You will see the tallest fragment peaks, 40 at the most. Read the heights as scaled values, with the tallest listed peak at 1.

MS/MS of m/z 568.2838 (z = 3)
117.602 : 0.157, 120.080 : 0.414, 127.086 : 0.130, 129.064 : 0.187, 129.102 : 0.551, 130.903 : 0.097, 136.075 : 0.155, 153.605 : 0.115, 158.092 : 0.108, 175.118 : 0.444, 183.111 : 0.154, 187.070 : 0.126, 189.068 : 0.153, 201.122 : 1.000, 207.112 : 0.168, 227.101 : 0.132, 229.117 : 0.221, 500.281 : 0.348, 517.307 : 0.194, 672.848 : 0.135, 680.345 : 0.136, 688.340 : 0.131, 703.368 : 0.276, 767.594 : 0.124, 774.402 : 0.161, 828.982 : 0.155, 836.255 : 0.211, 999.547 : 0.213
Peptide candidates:
1. DLMGATDPAKADAGTIR (prob. 90%)
PTMs: none
Elemental formula: C70H119N21O26S
Calculated mass: 1701.8356 Da
Matched intensity: 51%
Backbone bonds with an ion: 5 of 16
Protein match: Nucleoside diphosphate kinase (ndk, A0A0K2GCA5)
Protein positions: 87-103
Order not shown by the fragments: D1-L2, M3-D7, P8-K10, A11-D12, A13-I16
Fragment ions: 129.06 int. GA, 158.09 y_1-NH3, 175.12 y_1, 187.07 int. AD, 189.07 int. MG, 201.12 a_2, 229.12 b_2, 500.28 y_10 2+, 517.31 y_5, 703.37 y_7, 999.55 y_10

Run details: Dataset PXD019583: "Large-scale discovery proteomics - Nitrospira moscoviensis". The sample was sourced from Nitrospira moscoviensis. Conditions of this sample: run type: fraction series; strain: M-1; genome: NZ_CP011801.1; material: cells; medium: NOB mineral salts medium with nitrite; setting: membrane bioreactor, steady state; extract: soluble protein fraction, high pH reversed-phase fractionated; fraction: high pH fraction 2. Enzyme used for proteolysis: trypsin. Tandem mass spectra were obtained on Q Exactive.